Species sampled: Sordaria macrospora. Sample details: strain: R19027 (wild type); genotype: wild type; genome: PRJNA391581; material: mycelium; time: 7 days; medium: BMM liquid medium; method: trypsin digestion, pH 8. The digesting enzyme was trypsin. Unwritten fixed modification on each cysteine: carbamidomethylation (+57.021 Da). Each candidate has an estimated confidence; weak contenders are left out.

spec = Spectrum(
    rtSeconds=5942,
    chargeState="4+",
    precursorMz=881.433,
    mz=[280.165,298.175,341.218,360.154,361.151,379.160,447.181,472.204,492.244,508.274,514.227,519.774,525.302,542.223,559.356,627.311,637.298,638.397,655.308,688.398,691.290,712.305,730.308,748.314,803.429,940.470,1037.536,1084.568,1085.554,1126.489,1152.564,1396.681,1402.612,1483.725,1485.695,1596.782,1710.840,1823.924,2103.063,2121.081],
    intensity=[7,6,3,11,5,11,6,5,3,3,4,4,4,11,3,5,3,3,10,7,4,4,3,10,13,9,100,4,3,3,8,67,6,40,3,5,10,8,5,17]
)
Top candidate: YSQYIGPTTDFEPSLINLSPFDPHDESLLAR
Probability correct: 0.99
Monoisotopic mass: 3521.6991 Da | Explained intensity: 85% | Bonds covered: 13 of 30 | Measured neutral mass: 3521.703 Da | Order not shown by the fragments: Y1-Q3, G6-E12, P13-L15, N17-L18, P20-F21, P23-H24, S27-R31
Fragment matches: [(280.165, "internal PSL-H2O"), (298.175, "internal PSL"), (341.218, "internal LIN"), (360.154, "internal PFD"), (361.151, "b3-H2O"), (379.160, "b3"), (492.244, "internal SQYI"), (514.227, "a4"), (525.302, "internal PSLIN"), (542.223, "b4"), (559.356, "y5"), (627.311, "a5"), (637.298, "b5-H2O"), (655.308, "b5"), (688.398, "y6"), (691.290, "internal PTTDFE"), (803.429, "y7"), (1037.536, "y9"), (1152.564, "y10"), (1396.681, "y12"), (1402.612, "b12"), (1483.725, "y13"), (1710.840, "y15"), (1823.924, "y16"), (2103.063, "y19-H2O"), (2121.081, "y19")]